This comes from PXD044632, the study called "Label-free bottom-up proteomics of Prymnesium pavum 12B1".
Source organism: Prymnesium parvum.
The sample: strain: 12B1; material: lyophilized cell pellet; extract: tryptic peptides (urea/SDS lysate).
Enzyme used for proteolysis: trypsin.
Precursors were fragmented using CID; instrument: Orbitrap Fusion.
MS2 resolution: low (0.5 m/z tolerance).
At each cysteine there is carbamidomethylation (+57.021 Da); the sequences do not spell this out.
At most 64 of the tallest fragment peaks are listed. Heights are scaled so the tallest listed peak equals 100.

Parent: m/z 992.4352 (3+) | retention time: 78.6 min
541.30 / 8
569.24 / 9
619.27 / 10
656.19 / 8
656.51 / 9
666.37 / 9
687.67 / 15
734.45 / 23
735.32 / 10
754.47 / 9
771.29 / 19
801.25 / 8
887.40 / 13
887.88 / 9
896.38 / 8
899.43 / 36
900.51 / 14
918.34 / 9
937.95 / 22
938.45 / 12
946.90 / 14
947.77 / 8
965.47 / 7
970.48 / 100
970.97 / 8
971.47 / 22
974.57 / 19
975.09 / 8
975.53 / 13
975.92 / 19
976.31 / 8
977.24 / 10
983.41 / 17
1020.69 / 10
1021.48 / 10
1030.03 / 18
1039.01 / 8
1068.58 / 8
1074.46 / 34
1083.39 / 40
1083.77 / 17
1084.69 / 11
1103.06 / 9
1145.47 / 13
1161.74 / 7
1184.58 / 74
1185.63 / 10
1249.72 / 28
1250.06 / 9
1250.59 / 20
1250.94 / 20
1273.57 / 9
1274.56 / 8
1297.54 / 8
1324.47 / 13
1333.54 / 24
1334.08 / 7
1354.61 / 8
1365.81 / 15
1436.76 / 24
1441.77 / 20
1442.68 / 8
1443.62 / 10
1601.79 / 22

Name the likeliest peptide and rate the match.
GNGHCFGTSGVAQTCSGLTLAQDCSVYK (confidence 0.99)

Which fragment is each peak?
771.29: y6+, 801.25: y14++, 887.40: b18-H2O++, 896.38: b18++, 899.43: y7+, 900.51: y7+ iso1, 918.34: b9+, 937.95: b19-H2O++, 946.90: b19++, 970.48: y8+, 1020.69: y19-H2O++, 1039.01: b21++, 1074.46: b11+, 1083.39: y9+, 1103.06: b22++, 1145.47: b12+, 1184.58: y10+, 1185.63: y10+ iso1, 1273.57: b13+, 1274.56: b13+ iso1, 1297.54: y11+, 1333.54: b26++, 1354.61: y12+, 1441.77: y13+, 1442.68: y13+ iso1, 1601.79: y14+

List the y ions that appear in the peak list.
y6, y7, y8, y9, y10, y11, y12, y13 and y14.